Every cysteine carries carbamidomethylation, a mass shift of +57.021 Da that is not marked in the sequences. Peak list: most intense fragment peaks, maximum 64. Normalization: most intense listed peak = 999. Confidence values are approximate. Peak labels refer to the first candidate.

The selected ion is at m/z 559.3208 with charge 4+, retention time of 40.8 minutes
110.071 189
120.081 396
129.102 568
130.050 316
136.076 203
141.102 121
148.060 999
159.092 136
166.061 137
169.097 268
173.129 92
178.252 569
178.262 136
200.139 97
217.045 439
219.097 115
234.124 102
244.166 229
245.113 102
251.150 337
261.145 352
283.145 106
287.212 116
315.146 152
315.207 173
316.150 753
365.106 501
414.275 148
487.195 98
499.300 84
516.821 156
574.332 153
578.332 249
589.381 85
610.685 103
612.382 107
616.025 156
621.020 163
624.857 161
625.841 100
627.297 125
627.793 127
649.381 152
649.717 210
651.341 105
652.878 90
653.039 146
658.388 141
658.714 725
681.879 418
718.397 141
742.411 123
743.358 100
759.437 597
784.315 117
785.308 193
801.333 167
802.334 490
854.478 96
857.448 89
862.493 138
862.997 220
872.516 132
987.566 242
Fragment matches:
y1 +E 148.06
y2 +L 261.15
y5 +RLQ 658.39
y6 +T 759.44
y7 +I 872.52
b2 +IH 251.15
b9++ 516.82
b10++ +D 574.33
b11++ +T 624.86
b12++ +N 681.88
b15+++ +ITR 578.33
b16+++ +L 616.03
b17++ +Q 987.57
b17+++ 658.71
y1-H2O 130.05
y6-NH3 742.41
TRLQ internal 499.30
imm H 110.07
Sequence: IHGLRKVIDDTNITRLQLE 0.99
PTMs: none; Calculated mass: 2233.2543 Da; Intensity explained: 38%; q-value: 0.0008; Termini: one end was not made by the enzyme; Residues the ladder does not order: I1-H2, G3-D9

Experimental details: The sample is from Homo sapiens. Sample details: material: cell lysate affinity pull-down; extract: anti-HA pull-down. The sample was digested using Glu-C. Instrument = Orbitrap Fusion Lumos; fragmentation = HCD.